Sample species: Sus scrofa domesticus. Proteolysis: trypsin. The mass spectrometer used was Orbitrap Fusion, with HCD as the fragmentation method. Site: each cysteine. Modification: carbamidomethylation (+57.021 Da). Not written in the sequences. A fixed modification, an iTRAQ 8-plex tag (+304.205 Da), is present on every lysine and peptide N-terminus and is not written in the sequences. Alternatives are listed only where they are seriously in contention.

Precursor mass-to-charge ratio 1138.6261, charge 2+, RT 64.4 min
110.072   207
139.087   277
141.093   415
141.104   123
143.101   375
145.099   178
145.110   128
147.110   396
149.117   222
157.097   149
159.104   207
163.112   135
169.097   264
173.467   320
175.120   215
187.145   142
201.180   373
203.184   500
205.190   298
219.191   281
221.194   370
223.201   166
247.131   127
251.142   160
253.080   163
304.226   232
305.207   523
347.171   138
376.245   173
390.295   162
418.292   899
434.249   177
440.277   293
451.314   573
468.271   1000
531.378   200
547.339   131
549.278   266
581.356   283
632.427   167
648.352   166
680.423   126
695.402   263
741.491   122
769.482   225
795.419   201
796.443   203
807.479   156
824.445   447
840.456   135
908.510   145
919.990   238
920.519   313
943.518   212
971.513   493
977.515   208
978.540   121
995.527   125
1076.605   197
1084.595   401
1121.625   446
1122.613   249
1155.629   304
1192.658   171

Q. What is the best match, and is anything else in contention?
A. YINEFLAPALCTQK
Chance of being right: 0.99

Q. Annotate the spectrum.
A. a1 at 440.277; y1 at 451.314; b1 at 468.271; b2 at 581.356; y3 at 680.423; b3 at 695.402; a4 at 796.443; b4 at 824.445; y4 at 840.456; a5 at 943.518; b5 at 971.513; b6 at 1084.595; y7 at 1121.625; b7 at 1155.629; y8 at 1192.658

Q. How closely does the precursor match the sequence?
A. Calculated m/z: 1138.6321; error: -5.2 ppm.